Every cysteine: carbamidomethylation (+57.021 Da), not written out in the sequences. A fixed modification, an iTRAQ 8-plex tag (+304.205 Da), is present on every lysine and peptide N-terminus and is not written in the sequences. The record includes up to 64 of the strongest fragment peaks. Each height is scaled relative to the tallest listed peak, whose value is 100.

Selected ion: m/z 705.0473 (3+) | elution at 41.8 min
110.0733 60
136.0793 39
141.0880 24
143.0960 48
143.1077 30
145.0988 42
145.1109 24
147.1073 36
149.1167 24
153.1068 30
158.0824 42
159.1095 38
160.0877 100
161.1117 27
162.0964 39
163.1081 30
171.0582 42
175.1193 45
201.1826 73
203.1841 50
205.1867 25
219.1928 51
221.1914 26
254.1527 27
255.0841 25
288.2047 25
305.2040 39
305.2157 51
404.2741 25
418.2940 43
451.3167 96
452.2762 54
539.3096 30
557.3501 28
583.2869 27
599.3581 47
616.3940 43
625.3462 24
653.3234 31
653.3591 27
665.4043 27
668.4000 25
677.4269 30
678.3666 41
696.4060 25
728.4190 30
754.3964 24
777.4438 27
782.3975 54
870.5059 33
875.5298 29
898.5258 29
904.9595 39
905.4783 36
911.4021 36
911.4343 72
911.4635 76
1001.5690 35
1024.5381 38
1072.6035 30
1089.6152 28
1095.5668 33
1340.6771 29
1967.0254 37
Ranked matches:
  FSNEEIAMATVTALRR	0.99
Modified residues: only the fixed ones; Elemental formula: C84[13C]7H153N26[15N]O28S; Precursor mass error: -4.9 ppm; Bond coverage: 9 of 15; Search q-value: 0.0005; Order not shown by the fragments: M8-V11, T12-R15
Interpreted peaks: {"175.1193": "y1", "452.2762": "b1", "539.3096": "b2", "599.3581": "y5-NH3", "616.3940": "y5", "653.3591": "b3", "782.3975": "b4", "870.5059": "y8-NH3", "911.4343": "b5", "1001.5690": "y9-NH3", "1024.5381": "b6", "1072.6035": "y10-NH3", "1089.6152": "y10", "1095.5668": "b7"}

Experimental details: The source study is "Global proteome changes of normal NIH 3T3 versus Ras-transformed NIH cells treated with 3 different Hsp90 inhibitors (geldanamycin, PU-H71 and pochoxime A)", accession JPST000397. Organism(s): Mus musculus. Sample details: material: cultured fibroblast cells; time: 24 h treatment; medium: DMEM with 10% fetal bovine serum; mixed in run: normal NIH-3T3 and Ras-transformed NIH-3T3 cells treated with vehicle (DMSO), geldanamycin, PU-H71 or pochoxime A. The enzyme used for digestion was trypsin. Instrument used: TripleTOF 5600.